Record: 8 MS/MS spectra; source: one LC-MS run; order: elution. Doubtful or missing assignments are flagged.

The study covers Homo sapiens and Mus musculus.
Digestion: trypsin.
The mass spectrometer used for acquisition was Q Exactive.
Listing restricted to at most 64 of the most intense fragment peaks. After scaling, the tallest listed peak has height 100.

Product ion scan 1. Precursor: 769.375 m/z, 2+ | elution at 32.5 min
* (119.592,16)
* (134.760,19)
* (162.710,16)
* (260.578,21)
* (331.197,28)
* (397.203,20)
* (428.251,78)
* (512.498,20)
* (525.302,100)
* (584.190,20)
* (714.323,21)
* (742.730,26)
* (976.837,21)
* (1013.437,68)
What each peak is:
331.197,y3
428.251,y4
525.302,y5
1013.437,b9
Possible peptides:
1) GNQDKDAHFPPPSK - tentative, 60%

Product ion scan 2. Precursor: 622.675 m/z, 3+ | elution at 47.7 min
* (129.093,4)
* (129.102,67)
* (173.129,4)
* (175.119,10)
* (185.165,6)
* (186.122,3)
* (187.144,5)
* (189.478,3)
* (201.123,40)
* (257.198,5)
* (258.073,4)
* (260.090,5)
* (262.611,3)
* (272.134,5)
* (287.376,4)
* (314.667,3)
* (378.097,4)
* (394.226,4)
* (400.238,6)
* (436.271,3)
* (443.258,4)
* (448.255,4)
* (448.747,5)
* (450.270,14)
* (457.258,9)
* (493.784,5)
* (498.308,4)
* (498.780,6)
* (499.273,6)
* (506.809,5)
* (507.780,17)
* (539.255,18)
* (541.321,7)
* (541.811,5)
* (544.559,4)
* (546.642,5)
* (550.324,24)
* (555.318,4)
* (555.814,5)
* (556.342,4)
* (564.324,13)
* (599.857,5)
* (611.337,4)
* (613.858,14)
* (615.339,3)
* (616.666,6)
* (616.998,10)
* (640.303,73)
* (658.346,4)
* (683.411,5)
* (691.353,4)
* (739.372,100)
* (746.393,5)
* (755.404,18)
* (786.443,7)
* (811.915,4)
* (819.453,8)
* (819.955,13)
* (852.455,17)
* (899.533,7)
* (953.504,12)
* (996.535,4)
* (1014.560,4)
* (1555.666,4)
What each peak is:
175.119,y1
539.255,y4
640.303,y5
739.372,y6
852.455,y7
953.504,y8
691.353,y12^2
755.404,y13^2
819.453,y14^2
400.238,b7^2
457.258,b8^2
1014.560,b9
507.780,b9^2
564.324,b10^2
613.858,b11^2
272.134,y2-NH3
746.393,y13-H2O^2
448.255,b8-H2O^2
448.747,b8-NH3^2
498.780,b9-H2O^2
499.273,b9-NH3^2
555.318,b10-H2O^2
555.814,b10-NH3^2
201.123,a2
616.666,parent-H2O^3
616.998,parent-NH3^3
186.122,int KG
257.198,int KK
443.258,int KKGE
819.955,y14^2+i
Possible peptides:
1) DIKKGEKNTIVTSYNR - firm, 99%
Chemical formula: C80H136N24O27
Explained intensity: 64%
Cleavages seen: 10 of 15
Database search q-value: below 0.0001
Order taken from the database: D1-I2, G5-K7, S13-N15

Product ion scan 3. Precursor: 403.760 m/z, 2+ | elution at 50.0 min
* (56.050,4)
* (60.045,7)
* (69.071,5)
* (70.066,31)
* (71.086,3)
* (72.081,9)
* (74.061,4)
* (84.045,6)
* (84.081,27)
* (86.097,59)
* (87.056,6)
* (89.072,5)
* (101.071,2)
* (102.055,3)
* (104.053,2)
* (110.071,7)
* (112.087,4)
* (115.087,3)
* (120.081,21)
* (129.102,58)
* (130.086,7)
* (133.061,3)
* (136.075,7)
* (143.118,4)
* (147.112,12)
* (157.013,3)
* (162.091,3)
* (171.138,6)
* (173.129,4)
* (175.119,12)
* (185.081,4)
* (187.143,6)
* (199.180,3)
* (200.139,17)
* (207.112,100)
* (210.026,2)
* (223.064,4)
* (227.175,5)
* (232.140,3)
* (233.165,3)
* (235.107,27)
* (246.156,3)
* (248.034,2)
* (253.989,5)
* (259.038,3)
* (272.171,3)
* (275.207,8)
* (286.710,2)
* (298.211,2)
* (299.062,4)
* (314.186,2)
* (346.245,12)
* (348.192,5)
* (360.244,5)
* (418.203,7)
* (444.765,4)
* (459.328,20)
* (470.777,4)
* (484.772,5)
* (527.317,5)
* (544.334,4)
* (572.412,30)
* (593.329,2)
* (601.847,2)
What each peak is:
147.112,y1
275.207,y2
346.245,y3
459.328,y4
572.412,y5
286.710,y5^2
360.244,y6^2
235.107,b2
348.192,b3
129.102,y1-H2O
130.086,y1-NH3
60.045,a1
207.112,a2
199.180,int LL-CO
200.139,int AK
227.175,int LL
298.211,int LLA
84.081,imm(K-NH3)
86.097,imm(L/I)
120.081,imm(F)
Possible peptides:
1) SFLLAKK - firm, 99%
Chemical formula: C39H67N9O9
Explained intensity: 67%
Cleavages seen: 6 of 6
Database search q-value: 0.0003
Order taken from the database: none

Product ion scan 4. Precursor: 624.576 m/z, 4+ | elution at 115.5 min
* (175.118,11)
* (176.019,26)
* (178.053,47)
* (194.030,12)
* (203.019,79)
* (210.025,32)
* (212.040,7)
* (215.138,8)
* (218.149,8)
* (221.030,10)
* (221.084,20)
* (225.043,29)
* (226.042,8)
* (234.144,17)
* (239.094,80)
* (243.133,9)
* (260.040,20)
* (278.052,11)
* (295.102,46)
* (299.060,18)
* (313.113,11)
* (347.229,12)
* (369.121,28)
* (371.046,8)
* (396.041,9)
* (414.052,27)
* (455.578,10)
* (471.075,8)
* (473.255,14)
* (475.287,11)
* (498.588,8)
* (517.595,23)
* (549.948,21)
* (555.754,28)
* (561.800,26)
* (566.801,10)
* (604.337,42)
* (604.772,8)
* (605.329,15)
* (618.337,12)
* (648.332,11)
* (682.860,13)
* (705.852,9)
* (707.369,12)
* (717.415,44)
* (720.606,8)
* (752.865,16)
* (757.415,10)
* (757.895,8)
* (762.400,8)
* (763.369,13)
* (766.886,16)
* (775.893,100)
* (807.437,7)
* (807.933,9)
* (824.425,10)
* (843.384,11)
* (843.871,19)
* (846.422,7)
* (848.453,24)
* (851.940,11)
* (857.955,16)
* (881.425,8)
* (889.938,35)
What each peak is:
234.144,y2
347.229,y3
475.287,y4
604.337,y5
717.415,y6
848.453,y7
473.255,y8^2
757.415,b6
561.800,b9^2
618.337,b10^2
682.860,b11^2
455.578,b11^3
498.588,b12^3
775.893,b13^2
517.595,b13^3
824.425,b14^2
549.948,b14^3
889.938,b15^2
766.886,b13-H2O^2
881.425,b15-NH3^2
Possible peptides:
1) TRLEEKVEHLEEGPMIEQLSK - firm, 99%
Chemical formula: C107H179N29O37S
Explained intensity: 36%
Cleavages seen: 12 of 20
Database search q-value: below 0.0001
Order taken from the database: T1-K6, V7-H9, S20-K21

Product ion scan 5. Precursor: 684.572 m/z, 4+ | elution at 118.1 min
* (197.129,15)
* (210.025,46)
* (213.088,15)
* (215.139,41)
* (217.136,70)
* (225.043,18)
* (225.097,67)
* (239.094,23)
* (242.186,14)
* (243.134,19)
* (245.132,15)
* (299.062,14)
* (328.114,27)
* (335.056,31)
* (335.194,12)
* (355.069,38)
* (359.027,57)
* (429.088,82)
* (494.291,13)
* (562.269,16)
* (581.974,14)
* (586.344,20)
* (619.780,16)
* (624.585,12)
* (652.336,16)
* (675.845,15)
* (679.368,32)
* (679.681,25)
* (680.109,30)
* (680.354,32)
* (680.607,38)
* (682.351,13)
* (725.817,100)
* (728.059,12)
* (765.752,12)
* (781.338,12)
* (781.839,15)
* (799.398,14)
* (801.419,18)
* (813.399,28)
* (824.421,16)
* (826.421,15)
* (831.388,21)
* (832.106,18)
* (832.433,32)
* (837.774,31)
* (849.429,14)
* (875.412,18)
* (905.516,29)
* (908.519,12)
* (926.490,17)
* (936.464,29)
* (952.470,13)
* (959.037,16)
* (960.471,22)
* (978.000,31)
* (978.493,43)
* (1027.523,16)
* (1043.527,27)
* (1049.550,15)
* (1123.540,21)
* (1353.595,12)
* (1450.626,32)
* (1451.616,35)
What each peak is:
682.351,y5
813.399,y6
960.471,y7
1123.540,y8
562.269,y8^2
619.780,y9^2
1353.595,y10
1450.626,y11
725.817,y11^2
245.132,b2
1043.527,b9
781.338,y12-H2O^2
781.839,y12-NH3^2
826.421,b7-NH3
217.136,a2
328.114,int PDD
Possible peptides:
1) IMENLKNAEIEPDDYFMSRYEK - good, 90%
Chemical formula: C120H183N29O40S2
Explained intensity: 27%
Cleavages seen: 9 of 21
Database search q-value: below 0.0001
Order taken from the database: I1-M2, E3-E9, I10-E11, S18-K22

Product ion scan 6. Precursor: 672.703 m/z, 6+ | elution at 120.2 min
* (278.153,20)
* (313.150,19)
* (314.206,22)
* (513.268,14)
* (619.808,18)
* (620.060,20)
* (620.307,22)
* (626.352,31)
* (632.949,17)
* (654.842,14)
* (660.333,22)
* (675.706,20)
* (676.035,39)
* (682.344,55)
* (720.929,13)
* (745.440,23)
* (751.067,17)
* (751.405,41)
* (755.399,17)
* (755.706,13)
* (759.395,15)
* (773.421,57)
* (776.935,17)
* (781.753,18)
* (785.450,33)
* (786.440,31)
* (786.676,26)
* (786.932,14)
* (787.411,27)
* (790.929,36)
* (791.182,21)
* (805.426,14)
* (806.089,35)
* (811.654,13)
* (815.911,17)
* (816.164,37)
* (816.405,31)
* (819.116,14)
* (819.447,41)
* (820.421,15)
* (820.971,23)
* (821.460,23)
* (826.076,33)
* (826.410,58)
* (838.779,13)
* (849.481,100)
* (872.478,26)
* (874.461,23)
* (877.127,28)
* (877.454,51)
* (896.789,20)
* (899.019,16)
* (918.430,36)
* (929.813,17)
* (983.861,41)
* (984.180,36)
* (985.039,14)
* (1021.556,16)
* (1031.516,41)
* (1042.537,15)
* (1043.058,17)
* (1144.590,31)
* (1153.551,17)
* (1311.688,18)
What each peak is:
720.929,y12^2
785.450,y13^2
820.971,y14^2
849.481,y15^2
899.019,y16^2
985.039,y18^2
874.461,y25^3
983.861,y28^3
1021.556,y29^3
513.268,b5
626.352,b6
773.421,b7
776.935,y13-NH3^2
745.440,b14-H2O^2
313.150,int PNT
314.206,int LTV
660.333,int PNTSLF
Possible peptides:
1) IPNTSLFVPLTVKPQGPSADGDVGAELTRPLDKNEVKK - good, 90%
Chemical formula: C179H296N48O57
Explained intensity: 29%
Cleavages seen: 12 of 37
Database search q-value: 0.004
Order taken from the database: I1-S5, V8-P9, T11-K13, P14-D20, G21-D22, L27-K38

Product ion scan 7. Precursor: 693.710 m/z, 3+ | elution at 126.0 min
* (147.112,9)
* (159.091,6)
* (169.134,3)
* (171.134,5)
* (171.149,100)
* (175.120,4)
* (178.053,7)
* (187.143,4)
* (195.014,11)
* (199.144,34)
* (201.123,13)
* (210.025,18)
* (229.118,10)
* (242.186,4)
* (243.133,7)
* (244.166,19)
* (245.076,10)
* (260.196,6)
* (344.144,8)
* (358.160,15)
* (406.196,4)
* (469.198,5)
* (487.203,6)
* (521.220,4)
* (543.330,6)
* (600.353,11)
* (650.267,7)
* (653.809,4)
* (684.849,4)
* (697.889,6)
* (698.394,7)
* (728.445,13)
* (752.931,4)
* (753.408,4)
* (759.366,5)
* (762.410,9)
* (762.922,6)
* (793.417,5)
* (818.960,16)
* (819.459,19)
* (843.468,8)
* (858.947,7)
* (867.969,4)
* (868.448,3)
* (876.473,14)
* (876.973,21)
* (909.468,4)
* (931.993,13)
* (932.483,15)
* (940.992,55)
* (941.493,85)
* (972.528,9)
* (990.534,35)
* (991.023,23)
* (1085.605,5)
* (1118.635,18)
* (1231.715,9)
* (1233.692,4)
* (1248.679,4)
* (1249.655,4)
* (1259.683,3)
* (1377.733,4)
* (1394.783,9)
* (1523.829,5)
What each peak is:
147.112,y1
260.196,y2
543.330,y4
600.353,y5
728.445,y6
843.468,y7
990.534,y8
1118.635,y9
1231.715,y10
1394.783,y11
697.889,y11^2
1523.829,y12
762.410,y12^2
818.960,y13^2
876.473,y14^2
940.992,y15^2
199.144,b2
242.186,y2-H2O
972.528,y8-H2O
1377.733,y11-NH3
753.408,y12-H2O^2
867.969,y14-NH3^2
931.993,y15-H2O^2
932.483,y15-NH3^2
171.149,a2
201.123,int VE-CO
229.118,int VE
243.133,int IE
245.076,int ED
344.144,int VED
358.160,int EDI
406.196,int IEY
487.203,int EDIE
521.220,int DIEY
159.091,imm(W)
698.394,y11^2+i
819.459,y13^2+i
876.973,y14^2+i
941.493,y15^2+i
Possible peptides:
1) VVEDIEYLKFDKGPWLK - firm, 99%
Chemical formula: C100H151N21O27
Explained intensity: 79%
Cleavages seen: 14 of 16
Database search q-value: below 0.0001
Order taken from the database: P14-W15

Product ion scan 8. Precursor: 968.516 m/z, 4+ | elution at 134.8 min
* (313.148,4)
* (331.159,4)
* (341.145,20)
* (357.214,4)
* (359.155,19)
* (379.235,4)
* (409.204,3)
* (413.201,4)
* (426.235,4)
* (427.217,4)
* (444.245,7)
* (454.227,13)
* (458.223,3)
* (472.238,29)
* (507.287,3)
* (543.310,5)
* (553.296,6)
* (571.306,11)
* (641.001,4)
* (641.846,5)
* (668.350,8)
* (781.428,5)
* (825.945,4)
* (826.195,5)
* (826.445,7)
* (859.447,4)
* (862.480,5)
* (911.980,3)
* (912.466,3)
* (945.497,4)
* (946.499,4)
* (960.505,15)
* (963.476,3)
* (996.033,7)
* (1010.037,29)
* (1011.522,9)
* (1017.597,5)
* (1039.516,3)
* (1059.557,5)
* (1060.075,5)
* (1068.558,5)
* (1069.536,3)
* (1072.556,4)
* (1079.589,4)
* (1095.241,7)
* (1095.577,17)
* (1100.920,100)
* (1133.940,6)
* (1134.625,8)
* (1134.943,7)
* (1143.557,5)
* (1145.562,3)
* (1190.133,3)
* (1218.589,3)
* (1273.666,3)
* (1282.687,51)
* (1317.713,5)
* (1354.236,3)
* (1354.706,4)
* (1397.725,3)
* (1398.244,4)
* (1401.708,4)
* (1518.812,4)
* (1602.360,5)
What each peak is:
781.428,y7
1072.556,y9
1282.687,y11
641.846,y11^2
1518.812,y13
1079.589,y19^2
1397.725,y25^2
1100.920,y30^3
1133.940,y31^3
359.155,b4
472.238,b5
571.306,b6
668.350,b7
1602.360,b30^2
1068.558,b30^3
341.145,b4-H2O
454.227,b5-H2O
553.296,b6-H2O
331.159,a4
444.245,a5
543.310,a6
357.214,int GSVL
379.235,int PPAL
507.287,int PPALQ
Possible peptides:
1) DGSVLVPPALQSYLGTDRITAPTHVPLQYIGPNQPR - good, 90%
Chemical formula: C174H276N48O52
Explained intensity: 59%
Cleavages seen: 11 of 35
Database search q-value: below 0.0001
Order taken from the database: D1-V4, P8-Q11, S12-D17, R18-T23, H24-V25, P26-L27, Q28-Y29, G31-R36